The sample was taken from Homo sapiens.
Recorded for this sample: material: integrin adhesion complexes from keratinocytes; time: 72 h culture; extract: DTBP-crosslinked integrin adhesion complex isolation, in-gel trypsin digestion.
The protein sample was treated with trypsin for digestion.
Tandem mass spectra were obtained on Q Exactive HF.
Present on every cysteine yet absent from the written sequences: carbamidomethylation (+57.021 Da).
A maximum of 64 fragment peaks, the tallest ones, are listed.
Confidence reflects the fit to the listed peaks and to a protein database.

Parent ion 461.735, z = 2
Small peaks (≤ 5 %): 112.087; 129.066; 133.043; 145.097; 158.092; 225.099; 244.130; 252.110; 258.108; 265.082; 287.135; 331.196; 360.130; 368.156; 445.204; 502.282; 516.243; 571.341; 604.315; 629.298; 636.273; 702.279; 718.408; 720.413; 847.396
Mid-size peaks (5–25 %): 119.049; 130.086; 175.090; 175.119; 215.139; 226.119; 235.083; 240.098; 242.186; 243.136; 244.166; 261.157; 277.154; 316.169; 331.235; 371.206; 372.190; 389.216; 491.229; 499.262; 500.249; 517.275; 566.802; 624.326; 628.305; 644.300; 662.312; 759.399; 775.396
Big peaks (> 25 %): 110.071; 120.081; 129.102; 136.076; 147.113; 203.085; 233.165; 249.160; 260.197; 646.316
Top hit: YLEQQNK (0.99)
Molecular formula: C40H63N11O14
Matched intensity: 46%
Bond coverage: 6 of 6
From protein: Neurofilament medium polypeptide (NEFM, P07197)
Peptide ends: one end was not made by the enzyme
Stretches of unproven order: none
Fragment matches:
mz,ion
136.076,immonium Y
129.102,y1-18
147.113,y1
249.160,a2
646.316,y5
261.157,y2
759.399,y6
130.086,y1-17
662.312,b5
372.190,y3-17
500.249,y4-17
628.305,y5-18
371.206,y3-18
277.154,b2
389.216,y3
517.275,y4
499.262,y4-18
644.300,b5-18
516.243,b4-18
629.298,y5-17
244.130,y2-17